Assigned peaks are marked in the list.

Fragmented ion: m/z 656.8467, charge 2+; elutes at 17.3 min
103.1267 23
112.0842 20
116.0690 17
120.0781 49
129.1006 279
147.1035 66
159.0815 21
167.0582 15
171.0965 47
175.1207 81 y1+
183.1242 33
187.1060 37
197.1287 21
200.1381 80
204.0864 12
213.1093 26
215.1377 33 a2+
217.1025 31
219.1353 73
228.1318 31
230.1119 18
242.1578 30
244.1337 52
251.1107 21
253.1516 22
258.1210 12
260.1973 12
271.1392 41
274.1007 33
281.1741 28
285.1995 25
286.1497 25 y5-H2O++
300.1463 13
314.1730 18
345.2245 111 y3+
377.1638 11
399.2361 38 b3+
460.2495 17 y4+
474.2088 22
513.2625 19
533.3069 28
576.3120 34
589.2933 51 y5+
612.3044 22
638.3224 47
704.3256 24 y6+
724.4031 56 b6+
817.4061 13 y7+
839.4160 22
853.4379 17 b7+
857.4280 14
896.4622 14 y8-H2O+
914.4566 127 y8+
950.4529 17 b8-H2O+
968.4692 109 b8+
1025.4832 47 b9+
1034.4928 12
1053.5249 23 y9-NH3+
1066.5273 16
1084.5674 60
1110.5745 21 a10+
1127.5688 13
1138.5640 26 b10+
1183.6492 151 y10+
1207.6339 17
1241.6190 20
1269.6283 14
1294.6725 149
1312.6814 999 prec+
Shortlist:
1. EIRPLDEDGLR (near certain)
PTMs: none; Molecular formula: C55H93N17O20; Calculated mass: 1311.6783 Da; Mass error: +0.4 ppm; Share of listed intensity explained: 54%; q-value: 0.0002; Observed mass: 1311.679 Da; Residues the ladder does not order: I2-R3

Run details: Enzyme used for proteolysis: trypsin.